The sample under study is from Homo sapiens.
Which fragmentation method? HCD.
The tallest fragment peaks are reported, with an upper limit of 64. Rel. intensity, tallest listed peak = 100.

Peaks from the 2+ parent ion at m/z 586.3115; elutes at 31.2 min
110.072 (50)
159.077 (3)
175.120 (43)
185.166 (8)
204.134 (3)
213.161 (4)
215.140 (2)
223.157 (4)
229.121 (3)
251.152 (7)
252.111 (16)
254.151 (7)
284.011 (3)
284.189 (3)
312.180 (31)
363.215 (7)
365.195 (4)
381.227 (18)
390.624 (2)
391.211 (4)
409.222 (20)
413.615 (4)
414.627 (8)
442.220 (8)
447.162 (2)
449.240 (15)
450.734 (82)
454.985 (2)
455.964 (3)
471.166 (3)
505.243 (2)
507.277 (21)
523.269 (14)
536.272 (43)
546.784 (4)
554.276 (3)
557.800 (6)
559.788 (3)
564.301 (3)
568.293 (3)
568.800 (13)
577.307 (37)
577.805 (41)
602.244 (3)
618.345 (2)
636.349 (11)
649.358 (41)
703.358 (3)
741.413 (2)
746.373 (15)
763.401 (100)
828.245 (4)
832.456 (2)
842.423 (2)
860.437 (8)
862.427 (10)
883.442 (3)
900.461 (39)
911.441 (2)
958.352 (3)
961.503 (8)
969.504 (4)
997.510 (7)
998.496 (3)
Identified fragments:
175.120 y1
312.180 y2
449.240 y3
536.272 y4
649.358 y5
763.401 y6
900.461 y7
450.734 y7++
507.277 y8++
557.800 y9++
159.077 b2
409.222 b4
523.269 b5
636.349 b6
860.437 b8
997.510 b9
746.373 y6-NH3
883.442 y7-NH3
442.220 y7-NH3++
254.151 b3-H2O
391.211 b4-H2O
618.345 b6-H2O
381.227 a4
969.504 a9
577.307 prec-H2O++
215.140 internal TL
223.157 internal LH-CO
251.152 internal LH
252.111 internal HN
365.195 internal LHN
110.072 imm H
577.805 prec-H2O++ 13C
Matches:
1) GTLHNLSHHR [99%]
PTMs: none | Calculated mass: 1170.6006 Da | Error: +6.7 ppm | Matched intensity: 85% | Bond coverage: 9 of 9 | Species: Homo sapiens | Precursor neutral mass: 1170.608 Da